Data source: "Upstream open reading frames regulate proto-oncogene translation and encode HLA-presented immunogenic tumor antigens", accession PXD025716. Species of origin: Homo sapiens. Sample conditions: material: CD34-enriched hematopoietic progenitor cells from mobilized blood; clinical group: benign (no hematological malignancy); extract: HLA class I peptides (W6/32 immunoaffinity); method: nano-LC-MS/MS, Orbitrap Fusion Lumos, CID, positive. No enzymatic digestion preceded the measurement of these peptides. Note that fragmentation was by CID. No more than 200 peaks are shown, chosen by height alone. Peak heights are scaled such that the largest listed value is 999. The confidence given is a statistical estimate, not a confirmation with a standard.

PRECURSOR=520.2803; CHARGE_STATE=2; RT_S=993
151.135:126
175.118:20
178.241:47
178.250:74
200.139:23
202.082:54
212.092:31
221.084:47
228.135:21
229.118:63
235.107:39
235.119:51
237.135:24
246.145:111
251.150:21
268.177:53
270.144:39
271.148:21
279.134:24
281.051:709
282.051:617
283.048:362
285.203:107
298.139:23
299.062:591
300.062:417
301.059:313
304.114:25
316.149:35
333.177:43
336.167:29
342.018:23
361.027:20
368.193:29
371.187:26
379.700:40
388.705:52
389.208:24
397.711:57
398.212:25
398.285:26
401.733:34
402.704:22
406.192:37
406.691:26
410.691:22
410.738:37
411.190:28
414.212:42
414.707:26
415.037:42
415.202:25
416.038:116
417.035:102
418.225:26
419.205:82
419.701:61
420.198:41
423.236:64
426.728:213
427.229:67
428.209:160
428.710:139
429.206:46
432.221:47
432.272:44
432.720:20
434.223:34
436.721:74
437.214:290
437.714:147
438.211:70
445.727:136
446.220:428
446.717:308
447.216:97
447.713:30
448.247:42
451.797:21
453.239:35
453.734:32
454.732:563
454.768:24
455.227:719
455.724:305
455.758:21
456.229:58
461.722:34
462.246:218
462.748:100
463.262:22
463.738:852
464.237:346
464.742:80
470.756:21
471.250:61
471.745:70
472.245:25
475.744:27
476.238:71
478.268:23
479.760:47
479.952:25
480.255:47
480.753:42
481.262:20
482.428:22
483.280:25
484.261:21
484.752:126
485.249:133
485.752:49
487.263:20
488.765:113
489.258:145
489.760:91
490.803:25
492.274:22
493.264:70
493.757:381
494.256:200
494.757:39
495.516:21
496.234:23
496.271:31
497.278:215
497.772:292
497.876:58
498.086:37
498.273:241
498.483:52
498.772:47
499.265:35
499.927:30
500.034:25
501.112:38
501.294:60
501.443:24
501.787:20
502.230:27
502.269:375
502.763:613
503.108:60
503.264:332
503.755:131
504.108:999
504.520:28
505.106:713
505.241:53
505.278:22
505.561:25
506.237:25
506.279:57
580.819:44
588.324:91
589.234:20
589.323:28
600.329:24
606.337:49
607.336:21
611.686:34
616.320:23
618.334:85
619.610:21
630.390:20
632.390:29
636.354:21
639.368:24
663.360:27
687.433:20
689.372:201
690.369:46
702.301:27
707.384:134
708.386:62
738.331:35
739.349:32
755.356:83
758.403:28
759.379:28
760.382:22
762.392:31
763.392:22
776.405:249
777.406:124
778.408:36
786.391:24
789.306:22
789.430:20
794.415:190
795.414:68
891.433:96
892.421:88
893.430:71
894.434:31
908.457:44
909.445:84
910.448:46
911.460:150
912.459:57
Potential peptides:
1) KRFSSTSNL | 0.99
Modified residues: none | Share of listed intensity explained: 20% | Protein match: PR domain zinc finger protein 1 (PRDM1, O75626) | Protein positions: 638-646 | Protein's organism: Homo sapiens | Measured neutral mass: 1038.546 Da
Peak labels: y2 (246.145), y3 (333.177), y4 (434.223), y7 (755.356), y8 (911.460), b2 (285.203), b3 (432.272), b5 (606.337), b6 (707.384), b7 (794.415), b7(2+) (397.711), b8 (908.457), b8(2+) (454.732), y2-18 (228.135), y2-17 (229.118), y3-17 (316.149), y7-17 (738.331), b2-17 (268.177), b4-18 (501.294), b4-18(2+) (251.150), b5-18 (588.324), b6-18 (689.372), b7-18 (776.405), b7-18(2+) (388.705), b8-17 (891.433), b8-18(2+) (445.727), b8-17(2+) (446.220), b7-18(2+) isotope (389.208), b7(2+) isotope (398.212), b8-17(2+) isotope (446.717), b8-17(2+) 2nd isotope (447.216), b5-18 isotope (589.323), b5 isotope (607.336), b6-18 isotope (690.369), b6 isotope (708.386), b7-18 isotope (777.406), b7-18 2nd isotope (778.408), b7 isotope (795.414), y8 isotope (912.459)